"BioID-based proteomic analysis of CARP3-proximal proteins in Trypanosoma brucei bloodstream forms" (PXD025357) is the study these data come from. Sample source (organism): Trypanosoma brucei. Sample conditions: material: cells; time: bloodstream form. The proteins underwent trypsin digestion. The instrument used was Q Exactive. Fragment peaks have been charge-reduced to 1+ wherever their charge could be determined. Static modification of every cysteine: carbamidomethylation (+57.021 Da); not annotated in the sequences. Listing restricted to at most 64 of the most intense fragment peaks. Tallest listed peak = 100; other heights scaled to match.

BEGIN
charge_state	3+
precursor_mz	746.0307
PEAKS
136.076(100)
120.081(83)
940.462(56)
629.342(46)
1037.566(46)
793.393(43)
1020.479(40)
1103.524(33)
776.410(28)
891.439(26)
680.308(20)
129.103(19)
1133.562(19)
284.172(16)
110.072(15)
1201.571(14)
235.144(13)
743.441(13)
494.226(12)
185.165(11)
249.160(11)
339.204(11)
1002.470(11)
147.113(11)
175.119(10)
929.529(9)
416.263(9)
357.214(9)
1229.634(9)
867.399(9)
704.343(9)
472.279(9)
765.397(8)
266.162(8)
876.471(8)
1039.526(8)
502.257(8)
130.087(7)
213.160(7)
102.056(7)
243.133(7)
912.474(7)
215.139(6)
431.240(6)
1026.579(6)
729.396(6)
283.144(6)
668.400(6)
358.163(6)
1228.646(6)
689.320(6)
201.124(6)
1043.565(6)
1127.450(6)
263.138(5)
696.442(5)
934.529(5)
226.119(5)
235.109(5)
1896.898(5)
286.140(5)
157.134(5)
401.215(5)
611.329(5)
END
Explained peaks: y1 147.113, y2 284.172, y3 431.240, y5 629.342, y6 776.410, y7 891.439, y8 1020.479, y9 1133.562, b5 680.308, b6 793.393, b7 940.462, b8 1103.524, y1-18 129.103, y1-17 130.087, y2-18 266.162, y5-18 611.329, y8-18 1002.470, b6-64 729.396, b8-64 1039.526, a6 765.397, internal EI-28 215.139, internal EI 243.133, internal IED 358.163, E immonium 102.056, H immonium 110.072, F immonium 120.081, Y immonium 136.076
Leading candidate: KFM[+15.9949]QEIFYIEDFPTFHK, probability 0.99
Modifications: oxidation on M3
Precursor error: -0.4 ppm
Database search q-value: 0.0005
Protein: Cilia- and flagella-associated protein 36 (Tb10.70.1130, Q38B23)
Residues: 93-109
Measured neutral mass: 2235.070 Da